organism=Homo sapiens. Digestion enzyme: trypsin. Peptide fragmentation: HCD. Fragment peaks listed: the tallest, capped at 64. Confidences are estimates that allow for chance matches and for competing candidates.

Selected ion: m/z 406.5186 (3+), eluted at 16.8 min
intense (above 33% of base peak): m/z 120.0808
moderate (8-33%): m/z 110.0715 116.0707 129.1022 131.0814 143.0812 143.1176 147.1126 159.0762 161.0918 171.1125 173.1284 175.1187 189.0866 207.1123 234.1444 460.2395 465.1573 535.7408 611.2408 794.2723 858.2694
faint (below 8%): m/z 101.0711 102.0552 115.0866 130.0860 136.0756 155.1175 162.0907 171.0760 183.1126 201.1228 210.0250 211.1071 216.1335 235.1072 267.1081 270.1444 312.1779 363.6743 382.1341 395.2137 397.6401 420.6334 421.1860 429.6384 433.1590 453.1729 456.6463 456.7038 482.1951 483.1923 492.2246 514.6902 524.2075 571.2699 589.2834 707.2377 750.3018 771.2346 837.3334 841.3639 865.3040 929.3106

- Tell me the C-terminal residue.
  K = lysine.

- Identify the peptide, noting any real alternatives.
  FSAADHEPESK, probability 99%

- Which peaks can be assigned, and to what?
  102.0552 is immonium E, 110.0715 is immonium H, 120.0808 is immonium F, 129.1022 is y1-H2O, 130.0860 is y1-NH3, 147.1126 is y1, 207.1123 is a2, 216.1335 is y2-H2O, 234.1444 is y2, 235.1072 is b2, 363.6743 is y6++, 382.1341 is int. DHE, 421.1860 is y7++, 453.1729 is int. ADHE, 456.7038 is y8++, 460.2395 is y4, 492.2246 is y9++, 535.7408 is y10++, 571.2699 is y5-H2O, 589.2834 is y5, 841.3639 is y7

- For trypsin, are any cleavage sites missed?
  None present.